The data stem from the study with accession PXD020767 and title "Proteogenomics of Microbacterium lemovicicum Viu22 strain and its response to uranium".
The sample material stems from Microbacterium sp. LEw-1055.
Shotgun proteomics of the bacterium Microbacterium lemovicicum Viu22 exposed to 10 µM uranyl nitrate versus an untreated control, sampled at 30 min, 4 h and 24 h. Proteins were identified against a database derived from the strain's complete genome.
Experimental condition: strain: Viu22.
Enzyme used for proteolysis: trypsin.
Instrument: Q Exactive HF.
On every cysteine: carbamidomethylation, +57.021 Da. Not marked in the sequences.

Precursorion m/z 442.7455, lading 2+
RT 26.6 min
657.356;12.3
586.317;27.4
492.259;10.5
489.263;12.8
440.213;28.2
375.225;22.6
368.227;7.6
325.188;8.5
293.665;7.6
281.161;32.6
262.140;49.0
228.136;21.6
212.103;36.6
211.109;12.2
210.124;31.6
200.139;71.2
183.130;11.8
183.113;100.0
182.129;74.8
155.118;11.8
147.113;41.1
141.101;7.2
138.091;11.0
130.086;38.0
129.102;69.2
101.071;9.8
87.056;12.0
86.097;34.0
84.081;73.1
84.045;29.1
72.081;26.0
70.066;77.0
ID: QVAPNLDK (0.99)
Molecular formula: C38H65N11O13
Theoretical neutral mass: 883.4763 Da
Error: +0.1 ppm
Intensity explained: 78%
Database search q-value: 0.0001
Neutral mass: 883.476 Da
Stretches of unproven order: Q1-V2
Explained peaks: 70.066 -> Imm-P; 84.081 -> Imm-K-NH3; 200.139 -> a2; 129.102 -> y1-H2O; 262.140 -> y2; 147.113 -> y1; 130.086 -> y1-NH3; 212.103 -> int PN; 86.097 -> Imm-L/I; 281.161 -> b3-H2O; 210.124 -> b2-H2O; 84.045 -> Imm-Q-NH3; 440.213 -> int PNLD; 586.317 -> y5; 72.081 -> Imm-V; 375.225 -> y3; 228.136 -> b2; 489.263 -> y4; 657.356 -> y6; 211.109 -> b2-NH3; 87.056 -> Imm-N; 492.259 -> b5-H2O; 101.071 -> a1; 325.188 -> int PNL; 293.665 -> y5²⁺